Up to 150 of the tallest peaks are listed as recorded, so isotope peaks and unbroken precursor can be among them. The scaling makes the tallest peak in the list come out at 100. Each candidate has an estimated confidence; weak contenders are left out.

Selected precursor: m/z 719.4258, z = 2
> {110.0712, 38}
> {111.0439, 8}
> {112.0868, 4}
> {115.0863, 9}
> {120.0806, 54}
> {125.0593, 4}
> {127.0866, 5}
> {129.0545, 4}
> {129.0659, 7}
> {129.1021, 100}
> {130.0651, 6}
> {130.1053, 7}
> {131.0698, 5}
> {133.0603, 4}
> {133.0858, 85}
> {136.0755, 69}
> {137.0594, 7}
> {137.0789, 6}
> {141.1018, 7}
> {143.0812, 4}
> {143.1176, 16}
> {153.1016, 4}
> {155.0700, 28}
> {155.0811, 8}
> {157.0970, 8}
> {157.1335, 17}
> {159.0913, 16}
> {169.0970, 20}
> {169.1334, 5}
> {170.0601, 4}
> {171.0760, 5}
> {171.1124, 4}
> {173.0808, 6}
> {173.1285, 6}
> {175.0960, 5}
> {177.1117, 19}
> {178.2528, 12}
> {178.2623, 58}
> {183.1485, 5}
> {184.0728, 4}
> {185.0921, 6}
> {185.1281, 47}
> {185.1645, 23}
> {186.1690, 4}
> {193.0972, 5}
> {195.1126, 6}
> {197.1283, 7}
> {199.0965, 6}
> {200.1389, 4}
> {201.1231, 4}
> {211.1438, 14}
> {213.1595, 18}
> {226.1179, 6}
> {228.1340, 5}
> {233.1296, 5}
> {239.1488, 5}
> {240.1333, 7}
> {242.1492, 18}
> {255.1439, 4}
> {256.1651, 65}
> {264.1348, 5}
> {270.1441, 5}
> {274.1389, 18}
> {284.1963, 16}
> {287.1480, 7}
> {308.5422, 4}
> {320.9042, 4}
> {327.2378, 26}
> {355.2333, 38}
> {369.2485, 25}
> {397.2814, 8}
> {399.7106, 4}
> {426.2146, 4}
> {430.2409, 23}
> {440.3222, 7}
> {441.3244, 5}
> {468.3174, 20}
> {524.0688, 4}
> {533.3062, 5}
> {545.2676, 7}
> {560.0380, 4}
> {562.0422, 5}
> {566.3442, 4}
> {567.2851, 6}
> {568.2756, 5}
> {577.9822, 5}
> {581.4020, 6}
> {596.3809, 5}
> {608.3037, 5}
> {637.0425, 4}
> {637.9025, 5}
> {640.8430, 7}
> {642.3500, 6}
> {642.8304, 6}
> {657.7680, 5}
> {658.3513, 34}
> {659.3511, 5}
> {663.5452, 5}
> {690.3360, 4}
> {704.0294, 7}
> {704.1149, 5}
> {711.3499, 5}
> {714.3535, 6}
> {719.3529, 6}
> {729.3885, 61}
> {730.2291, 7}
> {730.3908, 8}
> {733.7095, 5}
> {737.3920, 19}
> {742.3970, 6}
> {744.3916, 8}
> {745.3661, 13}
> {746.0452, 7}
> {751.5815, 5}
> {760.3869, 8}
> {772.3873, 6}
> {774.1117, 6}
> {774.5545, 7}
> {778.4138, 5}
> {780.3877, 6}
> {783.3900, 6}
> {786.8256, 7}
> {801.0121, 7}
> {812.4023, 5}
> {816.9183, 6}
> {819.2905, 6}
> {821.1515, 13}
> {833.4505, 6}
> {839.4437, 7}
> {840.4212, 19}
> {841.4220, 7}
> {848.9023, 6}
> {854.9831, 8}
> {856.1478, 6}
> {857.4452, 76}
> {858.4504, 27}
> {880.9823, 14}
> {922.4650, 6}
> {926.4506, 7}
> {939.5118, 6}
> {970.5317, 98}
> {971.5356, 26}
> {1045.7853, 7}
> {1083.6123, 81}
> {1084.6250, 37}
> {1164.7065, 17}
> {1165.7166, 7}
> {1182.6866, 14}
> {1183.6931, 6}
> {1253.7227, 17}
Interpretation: LAAVLLQALDRPAS
Est. probability: 0.99
Modifications: none
Calculated mass: 1436.8351 Da
Matched intensity: 42%
Backbone bonds with an ion: 10 of 13
Protein: Neurosecretory protein VGF (VGF, O15240)
Organism: Homo sapiens
Observed mass: 1436.837 Da
Identified fragments: 274.1389 y3, 430.2409 y4, 545.2676 y5, 658.3513 y6, 729.3885 y7, 857.4452 y8, 970.5317 y9, 1083.6123 y10, 1182.6866 y11, 1253.7227 y12, 185.1281 b2, 256.1651 b3, 355.2333 b4, 468.3174 b5, 581.4020 b6, 1164.7065 b11, 839.4437 y8-H2O, 840.4212 y8-NH3, 533.3062 y10-H2O++, 157.1335 a2, 327.2378 a4, 440.3222 a5, 242.1492 int AAV, 284.1963 int AVL, 397.2814 int AVLL, 112.0868 R-NH3 immonium, 659.3511 y6 13C, 730.3908 y7 13C, 841.4220 y8-NH3 13C, 858.4504 y8 13C, 971.5356 y9 13C, 1084.6250 y10 13C, 1165.7166 b11 13C, 1183.6931 y11 13C

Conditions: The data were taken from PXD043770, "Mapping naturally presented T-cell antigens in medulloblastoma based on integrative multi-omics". Material from Homo sapiens was analysed. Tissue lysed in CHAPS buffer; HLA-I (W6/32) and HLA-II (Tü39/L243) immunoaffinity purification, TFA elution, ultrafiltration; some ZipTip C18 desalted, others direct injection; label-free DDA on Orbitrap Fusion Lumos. Sample conditions: material: brain tumor tissue; clinical group: medulloblastoma; extract: HLA class II immunoprecipitation (Tü39 and L243). The peptides were analyzed without enzymatic digestion. Fragmentation: HCD; instrument: Orbitrap Fusion Lumos.